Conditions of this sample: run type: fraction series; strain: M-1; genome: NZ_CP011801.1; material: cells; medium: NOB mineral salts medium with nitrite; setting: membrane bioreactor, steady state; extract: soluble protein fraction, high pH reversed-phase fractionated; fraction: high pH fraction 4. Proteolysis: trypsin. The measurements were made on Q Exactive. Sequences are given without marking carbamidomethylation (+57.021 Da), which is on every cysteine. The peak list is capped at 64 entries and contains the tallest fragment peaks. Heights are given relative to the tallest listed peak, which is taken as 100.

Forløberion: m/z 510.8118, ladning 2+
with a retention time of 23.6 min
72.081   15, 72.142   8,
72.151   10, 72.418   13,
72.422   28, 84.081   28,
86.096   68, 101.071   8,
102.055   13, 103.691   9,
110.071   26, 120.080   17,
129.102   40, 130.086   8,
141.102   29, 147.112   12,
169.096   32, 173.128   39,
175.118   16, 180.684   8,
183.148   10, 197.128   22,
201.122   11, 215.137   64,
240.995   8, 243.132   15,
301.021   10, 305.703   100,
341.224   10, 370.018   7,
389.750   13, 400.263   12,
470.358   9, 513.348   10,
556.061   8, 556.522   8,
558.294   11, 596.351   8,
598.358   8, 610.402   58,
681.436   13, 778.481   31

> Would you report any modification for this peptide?
Negative.

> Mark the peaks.
  175.118 y1+
  400.263 y3+
  513.348 y4+
  610.402 y5+
  305.703 y5++
  681.436 y6+
  341.224 y6++
  778.481 y7+
  389.750 y7++
  243.132 b2+
  102.055 a1+
  215.137 a2+
  141.102 int PA-CO
  169.096 int PA
  84.081 immonium K-NH3
  86.096 immonium L/I

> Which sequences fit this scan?
ELPAPIKPR (prob. 99%)

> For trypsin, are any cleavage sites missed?
It has none.

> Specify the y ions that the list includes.
y1, y3, y4, y5, y6 and y7.

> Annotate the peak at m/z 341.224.
The ion y6++ accounts for m/z 341.224: the last 6 residues (APIKPR), charge 2+.

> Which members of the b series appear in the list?
b2.